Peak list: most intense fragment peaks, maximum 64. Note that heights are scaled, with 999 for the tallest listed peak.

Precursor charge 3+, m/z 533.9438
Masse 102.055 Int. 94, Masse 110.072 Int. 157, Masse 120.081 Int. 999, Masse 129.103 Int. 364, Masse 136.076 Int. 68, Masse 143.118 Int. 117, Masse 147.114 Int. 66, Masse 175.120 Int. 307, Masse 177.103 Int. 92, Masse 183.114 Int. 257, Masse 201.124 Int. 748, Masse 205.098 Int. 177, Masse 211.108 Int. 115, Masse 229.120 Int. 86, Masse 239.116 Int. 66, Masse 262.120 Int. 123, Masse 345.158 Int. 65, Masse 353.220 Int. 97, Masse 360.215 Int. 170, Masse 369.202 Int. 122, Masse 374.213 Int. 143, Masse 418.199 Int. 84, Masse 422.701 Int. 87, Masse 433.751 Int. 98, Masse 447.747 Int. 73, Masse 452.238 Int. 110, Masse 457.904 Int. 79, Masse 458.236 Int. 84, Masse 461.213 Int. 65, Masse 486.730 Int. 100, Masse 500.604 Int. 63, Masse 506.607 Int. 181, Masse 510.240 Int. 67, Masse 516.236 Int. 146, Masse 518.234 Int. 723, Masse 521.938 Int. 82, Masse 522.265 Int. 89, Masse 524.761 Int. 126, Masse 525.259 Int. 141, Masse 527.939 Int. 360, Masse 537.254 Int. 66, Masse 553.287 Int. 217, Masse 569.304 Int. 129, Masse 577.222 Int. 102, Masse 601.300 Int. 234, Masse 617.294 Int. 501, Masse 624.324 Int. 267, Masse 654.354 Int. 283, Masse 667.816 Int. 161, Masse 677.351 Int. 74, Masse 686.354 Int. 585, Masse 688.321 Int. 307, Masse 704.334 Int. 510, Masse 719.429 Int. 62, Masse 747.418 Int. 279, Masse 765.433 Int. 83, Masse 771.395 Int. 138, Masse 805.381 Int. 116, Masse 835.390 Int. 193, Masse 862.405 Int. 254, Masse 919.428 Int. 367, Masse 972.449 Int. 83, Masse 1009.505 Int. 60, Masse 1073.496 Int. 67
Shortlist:
1) EVGIKTHFATM(ox)GHR - 99%
Modifications: oxidation on M11 | Formula: C69H110N22O20S | Theoretical neutral mass: 1598.7987 Da | Precursor error: +6.8 ppm | Protein: Zinc resistance-associated protein homolog (DVU_3384, Q725P0) | Location: 123-136 | Species: Nitratidesulfovibrio vulgaris | Order not shown by the fragments: E1-V2, G3-I4, A9-T10, G12-H13
Annotation:
175.120 y1 +R
369.202 y3 +GH
516.236 y4 +M(ox)
688.321 y6 +AT
835.390 y7 +F
418.199 y7²⁺
972.449 y8 +H
486.730 y8²⁺
1073.496 y9 +T
537.254 y9²⁺
601.300 y10²⁺ +K
686.354 y12²⁺ +GI
457.904 y12³⁺
229.120 b2 +EV
765.433 b7
452.238 y4-CH4SO
553.287 y5-CH4SO
624.324 y6-CH4SO
771.395 y7-CH4SO
1009.505 y9-CH4SO
569.304 y10-CH4SO²⁺
654.354 y12-CH4SO²⁺
677.351 y12-H2O²⁺
211.108 b2-H2O
747.418 b7-H2O
374.213 b7-H2O²⁺
447.747 b8-H2O²⁺
102.055 a1
201.124 a2
527.939 precursor-H2O³⁺
239.116 internal-TH
110.072 immonium H
120.081 immonium F
458.236 y12³⁺ iso1
Another precursor seems to contribute: FGGTSVGNGDR (2+), giving b2 205.098, b3 262.120, y4 461.213, y5 518.234, y7 704.334, y8 805.381, y9 862.405, y10 919.428

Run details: Species in the dataset: Nitratidesulfovibrio vulgaris str. Hildenborough and Methanococcus maripaludis S2. The sample: material: whole cells; medium: CCMA medium, anaerobic, 37 °C; time: stationary phase. The digesting enzyme was trypsin. Mass spectrometer Orbitrap Exploris 480, fragmentation HCD.